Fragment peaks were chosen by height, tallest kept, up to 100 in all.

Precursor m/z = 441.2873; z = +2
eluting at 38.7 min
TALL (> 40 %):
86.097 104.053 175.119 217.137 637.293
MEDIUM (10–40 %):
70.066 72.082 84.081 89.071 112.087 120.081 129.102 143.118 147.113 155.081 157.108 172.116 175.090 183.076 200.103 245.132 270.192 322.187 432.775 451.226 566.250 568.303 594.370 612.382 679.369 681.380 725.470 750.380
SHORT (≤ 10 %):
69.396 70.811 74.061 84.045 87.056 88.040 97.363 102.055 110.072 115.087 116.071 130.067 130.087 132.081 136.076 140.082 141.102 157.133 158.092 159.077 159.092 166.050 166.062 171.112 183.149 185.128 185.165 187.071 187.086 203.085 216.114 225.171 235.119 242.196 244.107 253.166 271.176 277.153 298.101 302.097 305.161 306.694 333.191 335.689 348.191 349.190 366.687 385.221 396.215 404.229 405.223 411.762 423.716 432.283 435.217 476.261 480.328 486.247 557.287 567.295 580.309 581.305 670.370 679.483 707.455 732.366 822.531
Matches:
1. RLPLNLR (prob. 0.95)
Modifications: none
Formula: C39H72N14O9
Monoisotopic mass: 880.5607 Da
Explained intensity: 25%
Bond coverage: 5 of 6
Measured neutral mass: 880.560 Da
Assignments:
86.10,immonium L/I
175.12,y1
432.78,prec-NH3++
70.07,immonium P
612.38,y5
594.37,b5
112.09,immonium R-NH3
157.11,y1-H2O
270.19,b2
725.47,y6
158.09,y1-NH3
480.33,b4
385.22,y3-NH3
707.46,b6
306.69,y5++
253.17,b2-NH3
271.18,y2-NH3
432.28,prec-H2O++
87.06,immonium N
242.20,a2

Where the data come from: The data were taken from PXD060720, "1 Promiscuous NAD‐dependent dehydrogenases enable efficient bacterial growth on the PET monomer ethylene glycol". Sample organism: Paracoccus denitrificans SD1. Recorded for this sample: material: cells. The protease here was trypsin. Fragment spectra were generated by HCD and measured on Orbitrap Exploris 480.